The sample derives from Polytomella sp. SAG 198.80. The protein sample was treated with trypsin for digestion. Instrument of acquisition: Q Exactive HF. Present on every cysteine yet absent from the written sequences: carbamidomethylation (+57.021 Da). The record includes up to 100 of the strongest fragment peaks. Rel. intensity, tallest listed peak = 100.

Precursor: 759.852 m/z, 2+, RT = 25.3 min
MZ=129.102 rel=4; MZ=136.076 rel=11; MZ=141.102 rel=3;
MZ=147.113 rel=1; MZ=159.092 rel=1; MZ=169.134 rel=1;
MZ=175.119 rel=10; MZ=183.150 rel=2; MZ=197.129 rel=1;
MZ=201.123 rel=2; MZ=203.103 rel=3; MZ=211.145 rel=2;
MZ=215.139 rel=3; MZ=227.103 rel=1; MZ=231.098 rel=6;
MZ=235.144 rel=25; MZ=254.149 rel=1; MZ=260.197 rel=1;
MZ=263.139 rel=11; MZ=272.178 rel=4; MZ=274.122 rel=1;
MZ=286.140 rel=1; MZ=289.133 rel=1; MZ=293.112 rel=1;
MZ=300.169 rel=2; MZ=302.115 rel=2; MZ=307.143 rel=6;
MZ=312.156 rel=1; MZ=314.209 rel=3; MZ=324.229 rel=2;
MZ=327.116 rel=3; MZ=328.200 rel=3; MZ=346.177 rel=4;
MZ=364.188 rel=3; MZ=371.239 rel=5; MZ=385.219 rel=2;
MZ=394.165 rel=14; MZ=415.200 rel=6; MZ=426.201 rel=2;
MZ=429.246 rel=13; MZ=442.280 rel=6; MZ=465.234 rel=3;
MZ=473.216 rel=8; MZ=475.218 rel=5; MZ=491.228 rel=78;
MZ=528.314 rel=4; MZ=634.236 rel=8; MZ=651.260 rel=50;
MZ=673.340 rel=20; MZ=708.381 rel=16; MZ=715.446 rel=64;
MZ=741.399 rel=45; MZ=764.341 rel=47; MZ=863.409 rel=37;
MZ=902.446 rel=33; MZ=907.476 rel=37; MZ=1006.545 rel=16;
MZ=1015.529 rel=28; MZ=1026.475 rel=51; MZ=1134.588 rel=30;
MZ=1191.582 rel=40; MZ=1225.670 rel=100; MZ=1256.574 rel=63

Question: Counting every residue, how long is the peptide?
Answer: Residue count: 12.

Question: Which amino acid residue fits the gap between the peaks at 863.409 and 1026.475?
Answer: The gap amounts to 163.066; the matching residue is tyrosine (Y) at residue mass 163.063.

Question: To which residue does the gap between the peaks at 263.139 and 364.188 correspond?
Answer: The difference is 101.049, which corresponds to threonine (T), residue mass 101.048.

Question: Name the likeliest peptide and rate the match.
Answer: {"YVTEYVLCPSCK": "secure, 99%"}

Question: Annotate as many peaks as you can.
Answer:
y1-H2O 129.102
Y immonium 136.076
y1 147.113
int(VT) 201.123
int(TE-CO) 203.103
int(TE) 231.098
a2 235.144
b2 263.139
int(LC) 274.122
y2-H2O 289.133
int(EY) 293.112
y2 307.143
b3-H2O 346.177
b3 364.188
y4-H2O 473.216
b4-H2O 475.218
y4 491.228
y5-NH3 634.236
y5 651.260
y6 764.341
y7 863.409
y8 1026.475
y10 1256.574

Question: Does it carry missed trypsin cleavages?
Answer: Zero missed sites.

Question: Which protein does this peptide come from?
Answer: Eukaryotic translation initiation factor 2 subunit beta (PPAR00522_LOCUS9872, A0A7S0V415, Polytomella parva), residues 159 to 170.